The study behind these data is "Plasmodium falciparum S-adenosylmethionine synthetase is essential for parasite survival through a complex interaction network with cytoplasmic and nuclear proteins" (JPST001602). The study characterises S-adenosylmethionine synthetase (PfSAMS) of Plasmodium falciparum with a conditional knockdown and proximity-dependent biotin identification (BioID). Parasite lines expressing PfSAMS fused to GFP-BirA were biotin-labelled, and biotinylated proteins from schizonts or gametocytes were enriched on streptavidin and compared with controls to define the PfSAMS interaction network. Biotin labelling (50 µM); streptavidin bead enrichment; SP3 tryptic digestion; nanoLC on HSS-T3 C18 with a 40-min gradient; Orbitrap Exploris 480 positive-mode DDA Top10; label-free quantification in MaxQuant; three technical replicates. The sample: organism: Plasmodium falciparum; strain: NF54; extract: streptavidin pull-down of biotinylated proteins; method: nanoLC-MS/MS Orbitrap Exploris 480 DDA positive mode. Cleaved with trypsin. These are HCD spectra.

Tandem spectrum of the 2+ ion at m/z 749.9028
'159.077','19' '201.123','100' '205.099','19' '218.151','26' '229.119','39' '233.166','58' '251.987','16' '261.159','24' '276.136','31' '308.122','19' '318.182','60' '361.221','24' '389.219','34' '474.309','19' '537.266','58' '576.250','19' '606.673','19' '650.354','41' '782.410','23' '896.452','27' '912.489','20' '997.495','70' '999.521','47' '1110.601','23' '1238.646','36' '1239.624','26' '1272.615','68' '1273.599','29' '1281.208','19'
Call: IFGAITNYGNTSIK (prob. 0.99)
Modifications: none
What each peak is: {"a2": 233.166, "b2": 261.159, "internal FGA": 276.136, "b3": 318.182, "b4": 389.219, "y7": 782.410, "y8": 896.452, "y9": 997.495, "y10": 1110.601, "y12": 1238.646, "b12": 1239.624}